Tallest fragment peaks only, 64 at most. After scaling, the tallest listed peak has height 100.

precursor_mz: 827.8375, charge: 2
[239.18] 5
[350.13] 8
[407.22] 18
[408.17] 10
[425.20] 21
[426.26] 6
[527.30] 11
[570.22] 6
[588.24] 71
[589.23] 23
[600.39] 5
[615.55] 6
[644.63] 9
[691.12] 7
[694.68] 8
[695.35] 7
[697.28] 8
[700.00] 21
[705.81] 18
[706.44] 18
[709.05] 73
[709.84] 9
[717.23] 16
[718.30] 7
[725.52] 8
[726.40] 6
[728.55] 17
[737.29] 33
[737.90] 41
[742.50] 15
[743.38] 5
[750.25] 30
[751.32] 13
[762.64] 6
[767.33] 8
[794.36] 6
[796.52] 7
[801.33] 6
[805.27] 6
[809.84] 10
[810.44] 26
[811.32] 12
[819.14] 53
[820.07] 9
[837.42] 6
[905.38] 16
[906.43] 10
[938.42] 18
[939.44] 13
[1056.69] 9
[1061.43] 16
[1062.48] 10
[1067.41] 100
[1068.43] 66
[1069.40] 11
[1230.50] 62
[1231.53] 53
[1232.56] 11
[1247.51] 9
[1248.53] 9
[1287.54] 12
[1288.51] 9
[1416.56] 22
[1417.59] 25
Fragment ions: 239.18 y2 +GY | 425.20 y4 +GE | 588.24 y5 +Y | 717.23 y6 +E | 905.38 y8 +ST | 1061.43 y9 +R | 1247.51 y10 +W | 705.81 y11++ +Y | 408.17 b3 +DEY | 750.25 b5 +WR | 837.42 b6 +S | 938.42 b7 +T | 1067.41 b8 +E | 1230.50 b9 +Y | 1287.54 b10 +G | 1416.56 b11 +E | 709.05 b11++ | 737.29 b12++ +G | 350.13 y3-H2O | 407.22 y4-H2O | 570.22 y5-H2O | 819.14 precursor-H2O++ | 426.26 y4 isotope | 589.23 y5 isotope | 718.30 y6 isotope | 751.32 b5 isotope | 906.43 y8 isotope | 939.44 b7 isotope | 1062.48 y9 isotope | 1068.43 b8 isotope | 1231.53 b9 isotope | 1288.51 b10 isotope
Proposed peptide: DEYWRSTEYGEGY
Est. probability: 0.99
Theoretical neutral mass: 1653.6583 Da
Precursor error: +1.3 ppm
Intensity explained: 70%
Bond coverage: 11 of 12

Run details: The sample was sourced from Homo sapiens. Recorded for this sample: method: Orbitrap Fusion Lumos, chymotrypsin digest, CID. For digestion, chymotrypsin was used. The fragments were produced by CID. Fragment tolerance: 0.5 m/z.